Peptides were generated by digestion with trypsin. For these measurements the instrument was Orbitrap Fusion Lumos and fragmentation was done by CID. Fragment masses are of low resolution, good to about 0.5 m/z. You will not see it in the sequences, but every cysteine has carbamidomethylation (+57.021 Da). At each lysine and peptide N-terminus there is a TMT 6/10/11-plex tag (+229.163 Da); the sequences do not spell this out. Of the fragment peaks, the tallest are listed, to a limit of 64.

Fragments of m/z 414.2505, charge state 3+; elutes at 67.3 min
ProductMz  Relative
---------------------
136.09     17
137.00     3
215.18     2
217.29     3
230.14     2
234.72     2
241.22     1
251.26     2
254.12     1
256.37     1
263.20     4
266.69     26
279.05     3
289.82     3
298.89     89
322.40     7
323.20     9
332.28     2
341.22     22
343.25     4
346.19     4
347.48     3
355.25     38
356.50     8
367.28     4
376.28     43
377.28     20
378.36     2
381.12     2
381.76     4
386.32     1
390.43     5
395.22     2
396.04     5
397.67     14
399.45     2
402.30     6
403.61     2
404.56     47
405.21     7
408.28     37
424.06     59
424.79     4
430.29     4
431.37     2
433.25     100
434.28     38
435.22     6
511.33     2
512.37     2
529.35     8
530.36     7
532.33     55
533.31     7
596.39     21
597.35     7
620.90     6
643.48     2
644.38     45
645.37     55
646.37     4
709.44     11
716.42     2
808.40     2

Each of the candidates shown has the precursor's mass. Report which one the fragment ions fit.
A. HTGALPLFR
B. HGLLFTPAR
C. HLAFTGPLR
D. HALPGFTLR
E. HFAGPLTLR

It's A: HTGALPLFR. b and y ions matched: 15 for A, 4 for B, 3 for C, 3 for D and 2 for E.

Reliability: 0.99
Fragment matches: y2 = 322.40 | y4 = 532.33 | y4²⁺ = 266.69 | y5 = 645.37 | y5²⁺ = 323.20 | y6 = 716.42 | b1 = 367.28 | b3²⁺ = 263.20 | b4 = 596.39 | b4²⁺ = 298.89 | b5 = 709.44 | b5²⁺ = 355.25 | prec-H2O³⁺ = 408.28 | y4+i = 533.31 | b4+i = 597.35 | y5+i = 646.37